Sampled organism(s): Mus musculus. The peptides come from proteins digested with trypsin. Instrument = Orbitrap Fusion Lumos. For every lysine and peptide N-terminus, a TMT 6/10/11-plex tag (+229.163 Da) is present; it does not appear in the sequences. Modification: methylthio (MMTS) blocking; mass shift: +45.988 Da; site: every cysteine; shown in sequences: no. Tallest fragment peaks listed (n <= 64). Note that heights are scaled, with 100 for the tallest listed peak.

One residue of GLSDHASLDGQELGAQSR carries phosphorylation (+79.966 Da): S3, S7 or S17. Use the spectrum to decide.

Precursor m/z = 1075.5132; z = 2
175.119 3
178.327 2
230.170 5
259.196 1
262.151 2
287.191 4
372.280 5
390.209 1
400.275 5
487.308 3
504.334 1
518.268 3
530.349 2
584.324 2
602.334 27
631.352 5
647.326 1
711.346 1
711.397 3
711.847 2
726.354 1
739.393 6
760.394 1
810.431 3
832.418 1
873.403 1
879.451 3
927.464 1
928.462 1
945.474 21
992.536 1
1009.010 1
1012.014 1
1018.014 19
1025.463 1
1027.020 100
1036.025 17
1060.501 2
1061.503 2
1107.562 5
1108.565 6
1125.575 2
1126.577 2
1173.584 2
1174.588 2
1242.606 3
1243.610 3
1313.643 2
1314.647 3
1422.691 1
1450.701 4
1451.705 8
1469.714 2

Answer: S7 (GLSDHAS[+79.9663]LDGQELGAQSR). Agreement with b4 at 602.334, b5 at 739.393 and b6 at 810.431 is found for S7 but not for S3. The fragment evidence, y5 at 518.268, y6 at 631.352 and y9 at 945.474, agrees with S7 but not with S17.

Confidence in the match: 0.99
Assigned peaks:
mz,ion
175.119,y1
230.170,intact tag
259.196,a1
262.151,y2
287.191,b1
372.280,a2
390.209,y3
400.275,b2
487.308,b3
518.268,y5
584.324,b4-H2O
602.334,b4
631.352,y6
711.346,b12-H3PO4²⁺
711.397,a5
739.393,b5
760.394,y7
810.431,b6
879.451,b7-H3PO4
927.464,y9-H2O
928.462,y9-H2O 13C
945.474,y9
992.536,b8-H3PO4
1060.501,y10
1061.503,y10 13C
1107.562,b9-H3PO4
1108.565,b9-H3PO4 13C
1173.584,y11
1174.588,y11 13C
1242.606,y12-H3PO4
1243.610,y12-H3PO4 13C
1313.643,y13-H3PO4
1450.701,y14-H3PO4